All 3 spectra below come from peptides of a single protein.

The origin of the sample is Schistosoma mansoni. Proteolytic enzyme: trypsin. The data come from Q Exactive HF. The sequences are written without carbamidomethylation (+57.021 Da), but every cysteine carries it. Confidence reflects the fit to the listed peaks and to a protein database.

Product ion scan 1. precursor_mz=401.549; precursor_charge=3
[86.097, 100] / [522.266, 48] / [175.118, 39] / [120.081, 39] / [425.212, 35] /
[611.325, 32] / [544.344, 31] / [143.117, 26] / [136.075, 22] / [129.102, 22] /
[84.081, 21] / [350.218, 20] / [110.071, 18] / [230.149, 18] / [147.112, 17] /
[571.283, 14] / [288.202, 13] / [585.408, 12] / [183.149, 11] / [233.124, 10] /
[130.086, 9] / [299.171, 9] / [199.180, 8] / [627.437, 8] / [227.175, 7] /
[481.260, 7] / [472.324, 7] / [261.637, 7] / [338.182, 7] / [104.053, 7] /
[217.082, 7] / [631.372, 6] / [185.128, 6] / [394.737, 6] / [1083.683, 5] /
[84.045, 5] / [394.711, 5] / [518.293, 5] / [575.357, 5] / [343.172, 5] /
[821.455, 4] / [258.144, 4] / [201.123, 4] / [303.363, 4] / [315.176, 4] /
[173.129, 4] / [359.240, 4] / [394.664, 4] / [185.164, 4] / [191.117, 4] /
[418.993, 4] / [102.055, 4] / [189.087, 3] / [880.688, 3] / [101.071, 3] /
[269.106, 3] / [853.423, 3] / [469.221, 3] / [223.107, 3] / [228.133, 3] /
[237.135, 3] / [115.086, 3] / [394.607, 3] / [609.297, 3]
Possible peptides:
1) LVHMLSPSYR (prob. 0.99)
Annotation: 175.118 = y1 | 338.182 = y2 | 425.212 = y3 | 522.266 = y4 | 261.637 = y4²⁺ | 609.297 = y5 | 853.423 = y7 | 350.218 = b3 | 481.260 = b4 | 185.164 = a2 | 173.129 = int. LS-CO | 201.123 = int. LS | 237.135 = int. VH | 269.106 = int. HM | 469.221 = int. HMLS | 86.097 = imm L/I | 104.053 = imm M | 110.071 = imm H | 136.075 = imm Y

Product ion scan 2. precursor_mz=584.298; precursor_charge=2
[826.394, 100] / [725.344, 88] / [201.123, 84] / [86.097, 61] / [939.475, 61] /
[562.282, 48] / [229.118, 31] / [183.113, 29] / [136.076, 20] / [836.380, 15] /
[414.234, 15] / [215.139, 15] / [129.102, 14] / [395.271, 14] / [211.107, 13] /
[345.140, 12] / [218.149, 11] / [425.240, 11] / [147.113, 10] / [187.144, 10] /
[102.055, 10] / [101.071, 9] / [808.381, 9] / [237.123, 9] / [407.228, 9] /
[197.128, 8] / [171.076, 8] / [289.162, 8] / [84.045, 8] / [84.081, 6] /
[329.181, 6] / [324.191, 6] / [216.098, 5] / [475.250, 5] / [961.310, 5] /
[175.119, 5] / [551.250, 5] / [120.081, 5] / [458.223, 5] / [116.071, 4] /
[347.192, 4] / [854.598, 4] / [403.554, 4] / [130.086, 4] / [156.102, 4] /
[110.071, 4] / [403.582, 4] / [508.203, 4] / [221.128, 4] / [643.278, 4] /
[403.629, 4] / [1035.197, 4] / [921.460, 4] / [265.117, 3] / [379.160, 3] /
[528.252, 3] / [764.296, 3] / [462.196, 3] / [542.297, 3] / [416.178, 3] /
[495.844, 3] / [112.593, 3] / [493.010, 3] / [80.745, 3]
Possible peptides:
1) EVLTYSQEAK (prob. 0.99)
Annotation: 147.113 = y1 | 218.149 = y2 | 347.192 = y3 | 475.250 = y4 | 562.282 = y5 | 725.344 = y6 | 826.394 = y7 | 939.475 = y8 | 229.118 = b2 | 129.102 = y1-H2O | 130.086 = y1-NH3 | 329.181 = y3-H2O | 458.223 = y4-NH3 | 808.381 = y7-H2O | 921.460 = y8-H2O | 211.107 = b2-H2O | 324.191 = b3-H2O | 425.240 = b4-H2O | 102.055 = a1 | 201.123 = a2 | 187.144 = int. LT-CO | 197.128 = int. LT-H2O | 215.139 = int. LT | 216.098 = int. SQ | 237.123 = int. TY-CO | 265.117 = int. TY | 345.140 = int. SQE | 379.160 = int. YSQ | 416.178 = int. SQEA | 508.203 = int. YSQE | 84.045 = imm E-H2O | 84.081 = imm K-NH3 | 86.097 = imm L/I | 101.071 = imm Q | 136.076 = imm Y

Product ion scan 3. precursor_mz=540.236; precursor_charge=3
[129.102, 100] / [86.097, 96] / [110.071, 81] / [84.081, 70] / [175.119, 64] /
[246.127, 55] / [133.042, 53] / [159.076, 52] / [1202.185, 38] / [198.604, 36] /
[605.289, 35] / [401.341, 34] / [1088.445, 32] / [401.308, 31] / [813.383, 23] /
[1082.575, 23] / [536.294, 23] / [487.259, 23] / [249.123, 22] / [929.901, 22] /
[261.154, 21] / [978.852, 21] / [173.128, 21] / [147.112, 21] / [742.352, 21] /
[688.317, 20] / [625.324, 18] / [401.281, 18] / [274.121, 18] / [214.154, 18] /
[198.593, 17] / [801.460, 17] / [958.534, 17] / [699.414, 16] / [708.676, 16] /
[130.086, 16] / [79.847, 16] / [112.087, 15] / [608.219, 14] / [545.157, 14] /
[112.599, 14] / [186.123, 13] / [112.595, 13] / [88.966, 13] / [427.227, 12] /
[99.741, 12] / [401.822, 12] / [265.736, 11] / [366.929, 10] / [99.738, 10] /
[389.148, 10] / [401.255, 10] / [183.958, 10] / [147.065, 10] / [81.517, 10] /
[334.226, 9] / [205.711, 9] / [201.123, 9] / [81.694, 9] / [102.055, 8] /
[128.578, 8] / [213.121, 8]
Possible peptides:
1) TGVCIDCAHNTAGDK (prob. 0.99)
Annotation: 147.112 = y1 | 246.127 = y5²⁺ | 605.289 = y6 | 742.352 = y7 | 813.383 = y8 | 1088.445 = y10 | 159.076 = b2 | 129.102 = y1-H2O | 130.086 = y1-NH3 | 389.148 = int. CID | 84.081 = imm K-NH3 | 86.097 = imm L/I | 110.071 = imm H | 133.042 = imm C(cam)

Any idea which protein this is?
Laminin subunit alpha-1 (A0A5K4FDV5).